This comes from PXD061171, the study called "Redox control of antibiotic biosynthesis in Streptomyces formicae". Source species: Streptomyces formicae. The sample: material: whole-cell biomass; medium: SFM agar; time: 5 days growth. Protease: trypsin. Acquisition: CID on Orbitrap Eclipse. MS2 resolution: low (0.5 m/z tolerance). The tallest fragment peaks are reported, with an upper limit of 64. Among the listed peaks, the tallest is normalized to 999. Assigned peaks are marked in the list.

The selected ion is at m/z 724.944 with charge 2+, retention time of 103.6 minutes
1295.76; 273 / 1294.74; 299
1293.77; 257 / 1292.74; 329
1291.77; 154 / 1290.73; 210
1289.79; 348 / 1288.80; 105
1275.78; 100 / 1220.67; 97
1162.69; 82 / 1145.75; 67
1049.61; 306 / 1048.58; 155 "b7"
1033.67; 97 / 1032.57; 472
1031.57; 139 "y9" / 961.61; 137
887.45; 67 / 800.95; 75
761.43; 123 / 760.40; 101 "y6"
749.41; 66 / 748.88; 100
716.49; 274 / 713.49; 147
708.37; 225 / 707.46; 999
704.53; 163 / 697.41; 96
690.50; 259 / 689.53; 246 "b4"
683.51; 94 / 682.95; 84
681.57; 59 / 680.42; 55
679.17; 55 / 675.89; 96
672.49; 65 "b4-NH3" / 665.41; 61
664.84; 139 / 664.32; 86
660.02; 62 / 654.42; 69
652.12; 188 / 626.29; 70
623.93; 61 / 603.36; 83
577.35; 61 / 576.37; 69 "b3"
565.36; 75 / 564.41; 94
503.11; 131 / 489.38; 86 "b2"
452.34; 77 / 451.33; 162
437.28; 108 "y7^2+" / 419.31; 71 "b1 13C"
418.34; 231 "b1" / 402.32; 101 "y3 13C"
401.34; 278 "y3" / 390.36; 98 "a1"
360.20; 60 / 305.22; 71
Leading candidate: (tmtpro)-IASLPFDLLR, probability 0.90
Mods: a TMTpro tag on the N-terminus | Chemical formula: C62[13C]7H114N14[15N]2O17 | Calculated monoisotopic mass: 1447.8723 Da | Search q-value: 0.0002 | Organism: Streptomyces formicae | Residues whose order the peaks leave open: P5-D7, L8-R10